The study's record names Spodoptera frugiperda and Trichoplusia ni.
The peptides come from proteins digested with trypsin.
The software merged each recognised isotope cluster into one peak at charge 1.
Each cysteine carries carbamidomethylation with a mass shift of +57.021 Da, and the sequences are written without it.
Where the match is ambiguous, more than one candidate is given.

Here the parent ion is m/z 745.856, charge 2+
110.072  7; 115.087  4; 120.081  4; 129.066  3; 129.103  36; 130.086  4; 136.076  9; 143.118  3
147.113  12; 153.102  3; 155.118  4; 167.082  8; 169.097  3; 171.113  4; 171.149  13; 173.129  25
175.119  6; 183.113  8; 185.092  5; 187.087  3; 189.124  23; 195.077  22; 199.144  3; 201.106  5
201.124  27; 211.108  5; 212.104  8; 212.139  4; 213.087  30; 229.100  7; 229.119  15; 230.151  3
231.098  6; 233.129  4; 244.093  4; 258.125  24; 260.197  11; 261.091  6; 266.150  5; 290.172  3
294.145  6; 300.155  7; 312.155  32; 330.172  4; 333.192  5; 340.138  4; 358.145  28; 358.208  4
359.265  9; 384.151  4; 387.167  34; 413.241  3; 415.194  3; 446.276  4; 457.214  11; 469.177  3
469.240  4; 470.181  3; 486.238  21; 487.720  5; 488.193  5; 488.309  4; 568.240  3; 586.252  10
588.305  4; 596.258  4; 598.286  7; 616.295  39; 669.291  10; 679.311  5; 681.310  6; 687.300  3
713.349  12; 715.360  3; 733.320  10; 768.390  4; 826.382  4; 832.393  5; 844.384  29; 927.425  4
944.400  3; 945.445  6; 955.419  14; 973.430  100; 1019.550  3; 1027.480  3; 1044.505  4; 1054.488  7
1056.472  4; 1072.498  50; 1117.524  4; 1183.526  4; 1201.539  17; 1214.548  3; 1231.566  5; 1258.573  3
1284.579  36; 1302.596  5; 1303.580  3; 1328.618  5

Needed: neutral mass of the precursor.
1489.697 Da [(m/z − 1.00728) × 2].

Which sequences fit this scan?
KTGAEEPMEVETVA
Conf.: secure, 99%

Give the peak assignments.
189.124 [y2]; 290.172 [y3]; 230.151 [b2]; 358.208 [b4]; 616.295 [b6]; 713.349 [b7]; 844.384 [b8]; 973.430 [b9]; 1072.498 [b10]; 1201.539 [b11]; 1302.596 [b12]; 171.113 [y2-18]; 212.139 [b2-18]; 469.240 [b5-18]; 598.286 [b6-18]; 826.382 [b8-18]; 955.419 [b9-18]; 1054.488 [b10-18]; 1183.526 [b11-18]; 1284.579 [b12-18]; 1044.505 [a10]; 358.145 [int. EPM]; 457.214 [int. PMEV]; 586.252 [int. PMEVE]; 687.300 [int. PMEVET]

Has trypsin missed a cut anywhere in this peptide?
Uncut after K1; total 1.

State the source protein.
Proliferation-associated protein 2G4 (LOC118268095, A0A2H1WJA6, Spodoptera frugiperda), residues 366 to 379 (other genes whose proteins hold it: 1).